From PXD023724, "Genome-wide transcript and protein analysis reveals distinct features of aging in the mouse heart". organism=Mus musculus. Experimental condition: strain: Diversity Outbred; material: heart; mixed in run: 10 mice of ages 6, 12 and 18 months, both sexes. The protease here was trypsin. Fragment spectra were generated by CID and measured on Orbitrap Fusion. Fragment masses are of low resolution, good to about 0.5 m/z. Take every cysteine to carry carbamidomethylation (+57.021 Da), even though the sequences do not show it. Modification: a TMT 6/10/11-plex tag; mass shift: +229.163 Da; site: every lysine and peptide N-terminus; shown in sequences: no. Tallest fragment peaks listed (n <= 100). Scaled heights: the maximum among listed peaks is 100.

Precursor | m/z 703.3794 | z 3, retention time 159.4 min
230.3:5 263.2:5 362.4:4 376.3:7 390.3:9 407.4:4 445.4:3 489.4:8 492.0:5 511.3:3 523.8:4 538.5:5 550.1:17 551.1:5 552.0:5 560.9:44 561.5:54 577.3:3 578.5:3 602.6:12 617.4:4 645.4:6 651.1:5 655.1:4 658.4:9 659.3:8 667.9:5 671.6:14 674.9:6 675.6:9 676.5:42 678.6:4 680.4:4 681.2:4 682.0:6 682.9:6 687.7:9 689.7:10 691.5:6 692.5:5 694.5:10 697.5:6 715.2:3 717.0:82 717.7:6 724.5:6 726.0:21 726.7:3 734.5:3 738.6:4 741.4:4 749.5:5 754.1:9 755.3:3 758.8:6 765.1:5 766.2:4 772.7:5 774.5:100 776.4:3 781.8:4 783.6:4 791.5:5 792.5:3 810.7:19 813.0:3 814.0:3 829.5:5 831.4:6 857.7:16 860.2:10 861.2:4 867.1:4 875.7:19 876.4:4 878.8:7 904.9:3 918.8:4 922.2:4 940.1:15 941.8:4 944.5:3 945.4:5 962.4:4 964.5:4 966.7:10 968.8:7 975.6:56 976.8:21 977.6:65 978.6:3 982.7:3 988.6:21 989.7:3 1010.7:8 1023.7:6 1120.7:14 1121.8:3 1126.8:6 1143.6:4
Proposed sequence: CVLSWLPPLDDGGAK with a sodium ion in place of a proton (+21.982 Da); the site is not settled - fairly high, 90%
Source protein: Titin (Ttn, A2ASS6); Location: 23361-23375
Interpreted peaks:
mz,ion
376.3,y1
561.5,y4
676.5,y5
1023.7,y8
1120.7,y9
560.9,y9^2
617.4,y10^2
754.1,y12^2
810.7,y13^2
860.2,y14^2
390.3,b1
489.4,b2
602.6,b3
689.7,b4
875.7,b5
988.6,b6
717.0,b10^2
774.5,b11^2
671.6,b4-18
989.7,b6 13C
1121.8,y9 13C